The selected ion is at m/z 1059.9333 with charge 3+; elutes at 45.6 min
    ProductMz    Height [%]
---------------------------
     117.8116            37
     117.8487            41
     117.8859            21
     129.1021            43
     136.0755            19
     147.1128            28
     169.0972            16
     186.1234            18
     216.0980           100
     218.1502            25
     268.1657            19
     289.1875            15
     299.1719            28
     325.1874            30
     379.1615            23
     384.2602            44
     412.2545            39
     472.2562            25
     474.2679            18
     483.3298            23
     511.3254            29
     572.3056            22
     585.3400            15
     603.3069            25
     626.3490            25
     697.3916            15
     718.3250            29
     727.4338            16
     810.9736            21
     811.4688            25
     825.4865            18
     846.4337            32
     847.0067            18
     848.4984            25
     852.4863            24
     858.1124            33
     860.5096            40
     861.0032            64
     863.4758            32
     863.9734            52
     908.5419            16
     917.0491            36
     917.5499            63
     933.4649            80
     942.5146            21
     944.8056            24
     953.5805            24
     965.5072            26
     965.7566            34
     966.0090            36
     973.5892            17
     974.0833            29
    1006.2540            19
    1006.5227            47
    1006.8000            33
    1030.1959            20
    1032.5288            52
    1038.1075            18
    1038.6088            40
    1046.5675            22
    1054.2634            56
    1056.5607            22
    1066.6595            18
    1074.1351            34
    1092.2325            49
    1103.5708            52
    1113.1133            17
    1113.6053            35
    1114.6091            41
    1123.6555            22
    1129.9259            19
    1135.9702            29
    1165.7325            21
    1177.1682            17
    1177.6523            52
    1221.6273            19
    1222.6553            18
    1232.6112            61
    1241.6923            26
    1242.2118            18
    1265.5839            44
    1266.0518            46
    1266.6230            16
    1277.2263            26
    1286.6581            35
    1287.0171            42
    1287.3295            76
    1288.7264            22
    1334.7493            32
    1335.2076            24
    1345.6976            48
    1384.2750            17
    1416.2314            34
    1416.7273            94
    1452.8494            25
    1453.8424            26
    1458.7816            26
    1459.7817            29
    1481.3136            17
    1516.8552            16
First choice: AGLGLVDAKKLVEGTPAVILEAVSKDEANAAK
Posterior probability: 99%
Could also be: none close
Chemical formula: C140H241N37O46
Calculated monoisotopic mass: 3176.7656 Da
Error: +3.9 ppm
Matched intensity: 46%
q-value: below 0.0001
Neutral mass: 3176.778 Da
Order not fixed by the main ion series: A1-G4, G14-T15, P16-A17, K25-D26, A28-N29
Identified fragments: 147.1128 = y1 | 218.1502 = y2 | 289.1875 = y3 | 474.2679 = y5 | 603.3069 = y6 | 846.4337 = y8 | 933.4649 = y9 | 1032.5288 = y10 | 1103.5708 = y11 | 1232.6112 = y12 | 1345.6976 = y13 | 1458.7816 = y14 | 863.4758 = y17++ | 942.5146 = y19++ | 1056.5607 = y21++ | 1113.1133 = y22++ | 1177.1682 = y23++ | 299.1719 = b4 | 412.2545 = b5 | 511.3254 = b6 | 626.3490 = b7 | 697.3916 = b8 | 825.4865 = b9 | 953.5805 = b10 | 1066.6595 = b11 | 1165.7325 = b12 | 1452.8494 = b15 | 810.9736 = b17++ | 860.5096 = b18++ | 917.0491 = b19++ | 973.5892 = b20++ | 1038.1075 = b21++ | 129.1021 = y1-H2O | 1516.8552 = y30-NH3++ | 908.5419 = b19-NH3++ | 384.2602 = a5 | 483.3298 = a6 | 1054.2634 = parent-NH3+++ | 268.1657 = int. PAV | 811.4688 = b17++ 13C | 863.9734 = y17++ 13C | 917.5499 = b19++ 13C | 974.0833 = b20++ 13C | 1038.6088 = b21++ 13C | 1113.6053 = y22++ 13C | 1453.8424 = b15 13C | 1459.7817 = y14 13C

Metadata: The sample derives from Akkermansia muciniphila ATCC BAA-835. Recorded for this sample: strain: MucT (ATCC BAA-835); material: cells; medium: basal medium; treatment: vehicle control; time: 21 h. Digestion of the proteins employed trypsin. The measurements used Orbitrap Exploris 480 as the mass spectrometer and HCD for fragmentation.